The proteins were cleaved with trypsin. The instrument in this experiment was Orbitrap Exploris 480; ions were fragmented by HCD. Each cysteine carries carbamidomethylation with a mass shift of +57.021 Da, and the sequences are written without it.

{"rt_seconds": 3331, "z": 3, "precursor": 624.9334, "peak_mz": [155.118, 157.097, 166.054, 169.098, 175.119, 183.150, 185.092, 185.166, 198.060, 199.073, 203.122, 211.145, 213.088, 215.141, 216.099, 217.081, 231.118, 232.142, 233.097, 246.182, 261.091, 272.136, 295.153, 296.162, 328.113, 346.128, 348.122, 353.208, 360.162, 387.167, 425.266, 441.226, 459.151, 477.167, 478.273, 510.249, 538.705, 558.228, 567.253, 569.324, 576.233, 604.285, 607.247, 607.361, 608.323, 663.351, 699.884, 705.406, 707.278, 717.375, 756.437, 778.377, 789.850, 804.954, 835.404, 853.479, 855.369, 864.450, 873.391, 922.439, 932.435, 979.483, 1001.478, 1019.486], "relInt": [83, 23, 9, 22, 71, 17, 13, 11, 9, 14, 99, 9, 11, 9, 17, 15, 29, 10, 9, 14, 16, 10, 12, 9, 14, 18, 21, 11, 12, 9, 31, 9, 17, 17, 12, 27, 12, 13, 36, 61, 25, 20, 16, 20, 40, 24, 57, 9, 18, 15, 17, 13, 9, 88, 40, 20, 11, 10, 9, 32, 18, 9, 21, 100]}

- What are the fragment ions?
  * 246.182 = y(2) +VK
* 478.273 = y(4) +TM
* 663.351 = y(6) +GQ
* 778.377 = y(7) +D
* 835.404 = y(8) +G
* 922.439 = y(9) +S
* 1019.486 = y(10) +P
* 510.249 = y(10)++
* 231.118 = b(2) +VM
* 360.162 = b(3) +E
* 576.233 = b(5) +SE
* 707.278 = b(6) +M
* 295.153 = y(5)-NH3++
* 1001.478 = y(10)-H2O
* 558.228 = b(5)-H2O
* 203.122 = a(2)
* 346.128 = internal ESE
* 348.122 = internal MES
* 477.167 = internal MESE

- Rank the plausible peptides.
  1. VMESEMM(ox)PSGDGQTMVK	highly likely, 95%